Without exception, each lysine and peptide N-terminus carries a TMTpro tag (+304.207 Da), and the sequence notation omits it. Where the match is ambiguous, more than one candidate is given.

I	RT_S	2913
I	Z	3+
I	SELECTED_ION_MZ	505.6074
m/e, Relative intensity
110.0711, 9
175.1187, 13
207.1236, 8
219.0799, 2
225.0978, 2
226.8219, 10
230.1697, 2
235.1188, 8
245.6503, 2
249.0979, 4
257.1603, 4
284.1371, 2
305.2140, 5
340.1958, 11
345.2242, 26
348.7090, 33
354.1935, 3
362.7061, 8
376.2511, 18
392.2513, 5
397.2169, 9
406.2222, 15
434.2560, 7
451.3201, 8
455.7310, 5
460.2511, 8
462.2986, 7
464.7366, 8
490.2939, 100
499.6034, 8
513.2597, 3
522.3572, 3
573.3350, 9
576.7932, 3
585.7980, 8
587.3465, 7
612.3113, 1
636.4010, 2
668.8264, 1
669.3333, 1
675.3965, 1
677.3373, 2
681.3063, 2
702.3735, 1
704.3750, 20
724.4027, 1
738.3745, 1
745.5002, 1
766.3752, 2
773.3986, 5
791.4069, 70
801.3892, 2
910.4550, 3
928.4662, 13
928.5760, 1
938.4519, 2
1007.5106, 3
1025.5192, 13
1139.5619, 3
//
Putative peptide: ANPHSMIDAVR
Match confidence: firm
Mods: only the fixed ones; Chemical formula: C58[13C]7H108N18[15N]2O19S; Calculated mass: 1513.7996 Da; Intensity explained: 80%; Backbone bonds with an ion: 9 of 10; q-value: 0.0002; Protein: Pyridoxal phosphate biosynthetic protein (pdxA, Q3V7R5); Residues: 298-308; Neutral mass: 1513.800 Da; Order not fixed by the main ion series: A9-V10
Peak identities: 110.0711 is H immonium, 175.1187 is y1, 207.1236 is internal PH-CO, 219.0799 is internal SM, 225.0978 is internal HS, 235.1188 is internal PH, 257.1603 is y2-NH3, 305.2140 is cleaved tag, 345.2242 is y3, 354.1935 is b4-NH3²⁺, 362.7061 is b4²⁺, 376.2511 is b1, 397.2169 is b5-H2O²⁺, 406.2222 is b5²⁺, 455.7310 is y8-H2O²⁺, 460.2511 is y4, 462.2986 is a2, 464.7366 is y8²⁺, 490.2939 is b2, 499.6034 is precursor-H2O³⁺, 513.2597 is y9²⁺, 573.3350 is y5, 576.7932 is b8-H2O²⁺, 585.7980 is b8²⁺, 587.3465 is b3, 612.3113 is b9-H2O²⁺, 681.3063 is internal PHSMID, 704.3750 is y6, 724.4027 is b4, 773.3986 is y7-H2O, 791.4069 is y7, 910.4550 is y8-H2O, 928.4662 is y8, 1007.5106 is y9-H2O, 1025.5192 is y9, 1139.5619 is y10

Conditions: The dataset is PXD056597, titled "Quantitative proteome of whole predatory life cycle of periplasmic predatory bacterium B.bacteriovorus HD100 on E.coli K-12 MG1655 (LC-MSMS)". Sample organism: Bdellovibrio bacteriovorus HD100. Recorded for this sample: strain: HD100 and K-12 MG1655; material: cell pellet; genotype: wild type; medium: Ca/HEPES buffer. Protease: trypsin. Source instrument: Orbitrap Fusion Lumos.